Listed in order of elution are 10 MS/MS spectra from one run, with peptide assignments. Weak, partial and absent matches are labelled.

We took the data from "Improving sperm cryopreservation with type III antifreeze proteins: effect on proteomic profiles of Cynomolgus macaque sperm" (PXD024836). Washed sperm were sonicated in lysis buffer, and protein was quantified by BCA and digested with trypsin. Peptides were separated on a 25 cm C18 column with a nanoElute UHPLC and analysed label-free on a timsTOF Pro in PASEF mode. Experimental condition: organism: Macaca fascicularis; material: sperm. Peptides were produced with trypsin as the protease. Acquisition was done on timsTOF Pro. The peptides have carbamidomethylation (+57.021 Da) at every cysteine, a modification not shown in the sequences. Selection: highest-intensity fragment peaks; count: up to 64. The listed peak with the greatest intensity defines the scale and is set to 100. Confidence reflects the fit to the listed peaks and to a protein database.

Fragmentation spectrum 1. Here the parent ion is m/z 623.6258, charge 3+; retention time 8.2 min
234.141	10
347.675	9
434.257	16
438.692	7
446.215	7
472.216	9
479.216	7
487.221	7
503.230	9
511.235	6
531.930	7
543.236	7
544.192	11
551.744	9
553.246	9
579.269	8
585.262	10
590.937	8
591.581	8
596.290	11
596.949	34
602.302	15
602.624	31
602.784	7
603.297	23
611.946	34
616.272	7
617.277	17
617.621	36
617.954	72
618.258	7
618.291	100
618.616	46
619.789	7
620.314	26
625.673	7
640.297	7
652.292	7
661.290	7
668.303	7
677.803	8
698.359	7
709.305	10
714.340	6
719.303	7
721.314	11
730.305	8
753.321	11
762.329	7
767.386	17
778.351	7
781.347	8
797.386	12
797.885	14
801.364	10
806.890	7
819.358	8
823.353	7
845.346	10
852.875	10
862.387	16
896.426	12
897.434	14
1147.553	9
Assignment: QM[+15.9949]S[-18.0106]QRESKEFADSISK
Est. probability: 0.15
Competing matches: QM[+15.9949]SQRES[-18.0106]KEFADSISK 0.15; QM[+15.9949]SQRE[-18.0106]SKEFADSISK 0.10
The peaks do not settle the modification site.
Explained peaks (best match): 234.141 -> y2, 434.257 -> y4, 487.221 -> b8²⁺, 531.930 -> y14³⁺, 543.236 -> b9-NH3²⁺, 551.744 -> b9²⁺, 602.302 -> y6-H2O, 603.297 -> y6-NH3, 616.272 -> b10-H2O²⁺, 617.621 -> p-H2O³⁺, 617.954 -> p-NH3³⁺, 618.291 -> p-NH3³⁺ M+1, 620.314 -> y6, 652.292 -> b11-NH3²⁺, 709.305 -> b12-H2O²⁺, 753.321 -> b13-NH3²⁺, 767.386 -> y7, 781.347 -> b7-CH4SO, 797.386 -> y14²⁺, 797.885 -> y14²⁺ M+1, 845.346 -> b7, 852.875 -> b15-H2O²⁺, 862.387 -> y15-NH3²⁺, 896.426 -> y8

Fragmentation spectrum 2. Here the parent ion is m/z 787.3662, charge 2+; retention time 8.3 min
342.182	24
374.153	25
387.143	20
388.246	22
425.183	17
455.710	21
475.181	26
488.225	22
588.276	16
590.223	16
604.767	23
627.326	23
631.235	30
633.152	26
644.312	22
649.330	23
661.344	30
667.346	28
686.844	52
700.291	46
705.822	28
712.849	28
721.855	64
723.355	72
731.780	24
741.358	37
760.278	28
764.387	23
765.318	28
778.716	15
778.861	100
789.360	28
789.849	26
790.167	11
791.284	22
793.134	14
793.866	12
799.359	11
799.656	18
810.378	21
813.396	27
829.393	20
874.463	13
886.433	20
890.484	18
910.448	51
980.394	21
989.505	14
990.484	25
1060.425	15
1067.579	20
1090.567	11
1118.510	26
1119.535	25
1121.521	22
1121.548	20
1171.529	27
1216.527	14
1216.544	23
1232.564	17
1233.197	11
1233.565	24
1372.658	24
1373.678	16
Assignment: MPLNEDVNKQEEK
Est. probability: 0.99
Explained peaks: 342.182 -> b3, 644.312 -> y5-NH3, 661.344 -> y5, 700.291 -> b6, 712.849 -> y12-H2O²⁺, 721.855 -> y12²⁺, 778.861 -> p-NH3²⁺, 799.359 -> b7, 874.463 -> y7, 1118.510 -> y9, 1232.564 -> y10, 1233.565 -> y10 M+1

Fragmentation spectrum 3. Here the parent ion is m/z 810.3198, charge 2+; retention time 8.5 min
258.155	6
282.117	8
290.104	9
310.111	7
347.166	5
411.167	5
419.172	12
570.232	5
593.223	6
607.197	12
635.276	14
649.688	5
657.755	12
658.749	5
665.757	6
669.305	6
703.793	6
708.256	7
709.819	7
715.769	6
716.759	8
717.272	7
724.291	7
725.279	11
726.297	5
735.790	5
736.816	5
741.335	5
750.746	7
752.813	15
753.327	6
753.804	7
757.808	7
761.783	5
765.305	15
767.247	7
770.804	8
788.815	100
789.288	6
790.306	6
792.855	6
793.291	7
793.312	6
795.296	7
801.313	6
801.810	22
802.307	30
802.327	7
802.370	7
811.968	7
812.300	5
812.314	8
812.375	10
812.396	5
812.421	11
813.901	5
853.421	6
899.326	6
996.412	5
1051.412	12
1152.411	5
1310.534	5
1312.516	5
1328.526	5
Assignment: DGHHCCLK[+43.0058]CFDK
Est. probability: 0.75
Competing matches: DGHHCCLKCFDK[+43.0058] 0.10
The peaks do not settle the modification site.
Explained peaks (best match): 282.117 -> a3, 310.111 -> b3, 607.197 -> b5, 724.291 -> y10²⁺, 752.813 -> y11²⁺, 767.247 -> b6, 801.313 -> p-H2O²⁺, 801.810 -> p-NH3²⁺, 802.307 -> p-NH3²⁺ M+1, 853.421 -> y6, 996.412 -> y7-NH3, 1051.412 -> b8, 1310.534 -> y9

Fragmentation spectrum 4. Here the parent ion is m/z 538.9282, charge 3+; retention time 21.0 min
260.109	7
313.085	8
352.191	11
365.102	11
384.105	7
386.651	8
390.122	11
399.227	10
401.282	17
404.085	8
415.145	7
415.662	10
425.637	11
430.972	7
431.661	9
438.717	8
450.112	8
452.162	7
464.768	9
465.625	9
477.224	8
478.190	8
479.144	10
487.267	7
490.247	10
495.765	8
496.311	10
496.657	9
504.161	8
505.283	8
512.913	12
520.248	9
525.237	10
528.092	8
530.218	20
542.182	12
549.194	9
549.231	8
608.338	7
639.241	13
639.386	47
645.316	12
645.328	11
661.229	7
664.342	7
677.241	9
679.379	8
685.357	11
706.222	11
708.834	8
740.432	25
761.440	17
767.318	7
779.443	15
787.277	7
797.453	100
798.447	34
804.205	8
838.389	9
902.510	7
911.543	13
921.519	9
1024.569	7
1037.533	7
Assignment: YED[-18.0106]SNNLGTTHLLR
Est. probability: 0.15
Competing matches: YE[-18.0106]DSNNLGTTHLLR 0.15; YEDS[-18.0106]NNLGTTHLLR 0.10
The peaks do not settle the modification site.
Explained peaks (best match): 352.191 -> int. THL, 390.122 -> b3, 399.227 -> y7²⁺, 401.282 -> y3, 639.386 -> y5, 740.432 -> y6, 779.443 -> y7-H2O, 797.453 -> y7, 1024.569 -> y9

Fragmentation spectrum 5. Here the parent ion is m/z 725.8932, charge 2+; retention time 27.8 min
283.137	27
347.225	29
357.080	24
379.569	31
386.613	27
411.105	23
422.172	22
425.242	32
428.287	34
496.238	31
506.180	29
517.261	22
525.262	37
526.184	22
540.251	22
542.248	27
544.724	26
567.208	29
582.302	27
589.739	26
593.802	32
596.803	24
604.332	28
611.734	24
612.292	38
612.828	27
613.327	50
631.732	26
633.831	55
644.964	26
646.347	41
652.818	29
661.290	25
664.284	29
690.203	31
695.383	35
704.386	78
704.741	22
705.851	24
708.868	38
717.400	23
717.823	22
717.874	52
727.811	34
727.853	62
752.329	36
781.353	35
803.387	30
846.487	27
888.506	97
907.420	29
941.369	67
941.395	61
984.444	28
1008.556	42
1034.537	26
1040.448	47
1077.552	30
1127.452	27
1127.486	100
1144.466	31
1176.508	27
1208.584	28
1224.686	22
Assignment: IASQYKEIQSLK[+43.0058]
Est. probability: 0.20
Competing matches: IASQYK[+43.0058]EIQSLK 0.15
The peaks do not settle the modification site.
Explained peaks (best match): 633.831 -> y10²⁺, 803.387 -> b7-NH3, 888.506 -> y7, 1034.537 -> y8-NH3

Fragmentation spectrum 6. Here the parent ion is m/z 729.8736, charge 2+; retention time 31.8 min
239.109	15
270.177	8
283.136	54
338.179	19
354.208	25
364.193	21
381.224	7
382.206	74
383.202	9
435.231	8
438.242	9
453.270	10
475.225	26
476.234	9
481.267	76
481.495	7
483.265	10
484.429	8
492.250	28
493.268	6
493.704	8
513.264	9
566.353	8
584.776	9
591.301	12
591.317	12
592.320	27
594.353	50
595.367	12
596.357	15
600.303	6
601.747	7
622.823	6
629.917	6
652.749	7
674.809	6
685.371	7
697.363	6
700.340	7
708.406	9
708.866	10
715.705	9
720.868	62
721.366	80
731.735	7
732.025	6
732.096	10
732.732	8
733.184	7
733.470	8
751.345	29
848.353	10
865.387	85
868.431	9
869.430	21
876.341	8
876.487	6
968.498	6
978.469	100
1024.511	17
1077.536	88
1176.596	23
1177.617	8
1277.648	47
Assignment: QAT[-18.0106]VVLNCVGPYR
Est. probability: 0.55
Explained peaks: 283.136 -> b3, 338.179 -> y2, 354.208 -> a4, 364.193 -> b4-H2O, 382.206 -> b4, 435.231 -> y3, 475.225 -> y4-NH3, 481.267 -> b5, 492.250 -> y4, 591.317 -> y5, 594.353 -> b6, 720.868 -> p-H2O²⁺, 721.366 -> p-H2O²⁺ M+1, 751.345 -> y6, 848.353 -> y7-NH3, 865.387 -> y7, 868.431 -> b8, 978.469 -> y8, 1024.511 -> b10, 1077.536 -> y9, 1176.596 -> y10

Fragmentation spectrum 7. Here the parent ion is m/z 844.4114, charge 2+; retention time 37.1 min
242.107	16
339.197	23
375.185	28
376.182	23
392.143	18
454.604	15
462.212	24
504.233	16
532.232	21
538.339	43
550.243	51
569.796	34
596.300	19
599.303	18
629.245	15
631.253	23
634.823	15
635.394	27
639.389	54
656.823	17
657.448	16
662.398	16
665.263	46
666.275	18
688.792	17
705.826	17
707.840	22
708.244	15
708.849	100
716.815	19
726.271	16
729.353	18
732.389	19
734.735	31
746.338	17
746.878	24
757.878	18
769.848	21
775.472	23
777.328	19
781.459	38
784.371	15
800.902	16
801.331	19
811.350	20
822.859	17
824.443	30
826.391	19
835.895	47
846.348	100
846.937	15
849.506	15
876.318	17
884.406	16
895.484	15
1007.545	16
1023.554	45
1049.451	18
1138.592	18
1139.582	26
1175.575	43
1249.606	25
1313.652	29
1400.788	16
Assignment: SSVFEDQNAATHLIR
Est. probability: 0.70
Explained peaks: 376.182 -> int. VFE, 392.143 -> int. FED, 532.232 -> b5-H2O, 538.339 -> y4, 550.243 -> b5, 569.796 -> y10²⁺, 639.389 -> y5, 665.263 -> b6, 707.840 -> y12²⁺, 781.459 -> y7, 800.902 -> y14²⁺, 835.895 -> p-NH3²⁺, 895.484 -> y8, 1023.554 -> y9, 1049.451 -> b10, 1138.592 -> y10, 1249.606 -> y11-H2O

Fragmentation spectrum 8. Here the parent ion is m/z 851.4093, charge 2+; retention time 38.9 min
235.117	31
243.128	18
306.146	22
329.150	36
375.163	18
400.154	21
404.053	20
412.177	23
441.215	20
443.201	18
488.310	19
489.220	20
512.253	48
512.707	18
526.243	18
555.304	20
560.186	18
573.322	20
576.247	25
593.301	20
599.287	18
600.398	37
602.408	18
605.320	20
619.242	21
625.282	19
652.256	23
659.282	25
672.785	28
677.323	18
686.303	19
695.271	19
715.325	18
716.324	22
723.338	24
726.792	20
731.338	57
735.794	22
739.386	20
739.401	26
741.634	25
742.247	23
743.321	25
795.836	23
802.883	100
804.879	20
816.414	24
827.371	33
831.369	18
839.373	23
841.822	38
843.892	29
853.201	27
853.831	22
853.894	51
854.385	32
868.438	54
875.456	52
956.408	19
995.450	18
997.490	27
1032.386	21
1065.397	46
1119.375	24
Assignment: PHAYATADCDLGAVLK
Est. probability: 0.40
Explained peaks: 235.117 -> b2, 600.398 -> y6, 802.883 -> y15²⁺, 875.456 -> y8

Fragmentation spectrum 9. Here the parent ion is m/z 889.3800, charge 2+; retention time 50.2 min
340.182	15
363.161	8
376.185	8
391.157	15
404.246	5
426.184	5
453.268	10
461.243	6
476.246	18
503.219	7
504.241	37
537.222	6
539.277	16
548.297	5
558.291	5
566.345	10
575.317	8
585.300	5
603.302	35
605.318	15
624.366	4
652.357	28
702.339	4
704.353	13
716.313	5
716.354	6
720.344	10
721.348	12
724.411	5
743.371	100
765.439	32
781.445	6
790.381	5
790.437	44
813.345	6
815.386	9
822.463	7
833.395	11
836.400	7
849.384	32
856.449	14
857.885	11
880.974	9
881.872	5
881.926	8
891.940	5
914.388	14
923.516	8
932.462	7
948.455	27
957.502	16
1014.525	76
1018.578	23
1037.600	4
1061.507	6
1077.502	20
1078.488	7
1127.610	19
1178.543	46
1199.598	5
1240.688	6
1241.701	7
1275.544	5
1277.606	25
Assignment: M[+15.9949]QNLDFVTEFCTEK
Est. probability: 0.35
Explained peaks: 503.219 -> b4, 813.345 -> y6, 914.388 -> y7, 1275.544 -> y10

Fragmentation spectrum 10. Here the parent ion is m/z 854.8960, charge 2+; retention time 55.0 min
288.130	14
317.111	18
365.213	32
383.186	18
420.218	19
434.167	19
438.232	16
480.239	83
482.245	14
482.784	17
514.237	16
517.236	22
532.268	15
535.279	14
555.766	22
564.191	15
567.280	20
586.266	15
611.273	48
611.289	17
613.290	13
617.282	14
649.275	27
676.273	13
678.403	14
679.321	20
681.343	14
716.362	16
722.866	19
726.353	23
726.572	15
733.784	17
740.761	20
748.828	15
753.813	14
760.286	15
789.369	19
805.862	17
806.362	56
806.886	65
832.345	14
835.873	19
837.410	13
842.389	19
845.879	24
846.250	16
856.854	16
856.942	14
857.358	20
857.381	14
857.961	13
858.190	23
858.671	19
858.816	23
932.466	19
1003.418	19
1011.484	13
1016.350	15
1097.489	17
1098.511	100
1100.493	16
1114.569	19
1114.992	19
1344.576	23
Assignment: PPGLDMPFSNTTEFR
Est. probability: 0.65
Explained peaks: 365.213 -> b4, 383.186 -> int. PGLD, 480.239 -> b5, 611.289 -> b6, 748.828 -> y13-H2O²⁺, 806.362 -> y14²⁺, 845.879 -> p-H2O²⁺, 1098.511 -> y9, 1344.576 -> y11